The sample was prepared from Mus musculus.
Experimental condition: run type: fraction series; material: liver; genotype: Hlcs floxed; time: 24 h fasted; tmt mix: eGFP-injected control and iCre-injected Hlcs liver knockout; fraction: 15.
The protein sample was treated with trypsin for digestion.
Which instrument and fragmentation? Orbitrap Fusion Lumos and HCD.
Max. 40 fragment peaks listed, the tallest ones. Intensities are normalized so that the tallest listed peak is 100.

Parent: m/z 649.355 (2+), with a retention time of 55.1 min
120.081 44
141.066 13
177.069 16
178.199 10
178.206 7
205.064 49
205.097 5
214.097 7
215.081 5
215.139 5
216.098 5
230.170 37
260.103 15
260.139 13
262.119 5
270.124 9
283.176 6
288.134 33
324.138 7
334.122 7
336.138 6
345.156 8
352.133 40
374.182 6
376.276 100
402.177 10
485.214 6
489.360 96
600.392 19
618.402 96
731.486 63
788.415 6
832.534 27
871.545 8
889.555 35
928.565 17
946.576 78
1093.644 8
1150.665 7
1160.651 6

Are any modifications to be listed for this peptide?
Yes, namely oxidation on M1 and a TMT 6/10/11-plex tag on K10.

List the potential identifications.
M[+15.9949]GFGGTLEIK[+229.1629]
Probability: 99%

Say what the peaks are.
120.081 Imm-F | 141.066 b2-CH4SO+ | 177.069 a2+ | 205.064 b2+ | 205.097 GF internal | 215.139 TL internal | 216.098 GGT internal | 230.170 whole tag | 262.119 GFG internal | 288.134 b3-CH4SO+ | 324.138 a3+ | 334.122 b3-H2O+ | 345.156 b4-CH4SO+ | 352.133 b3+ | 376.276 y1+ | 402.177 b5-CH4SO+ | 489.360 y2+ | 600.392 y3-H2O+ | 618.402 y3+ | 731.486 y4+ | 832.534 y5+ | 871.545 y6-H2O+ | 889.555 y6+ | 928.565 y7-H2O+ | 946.576 y7+ | 1093.644 y8+ | 1150.665 y9+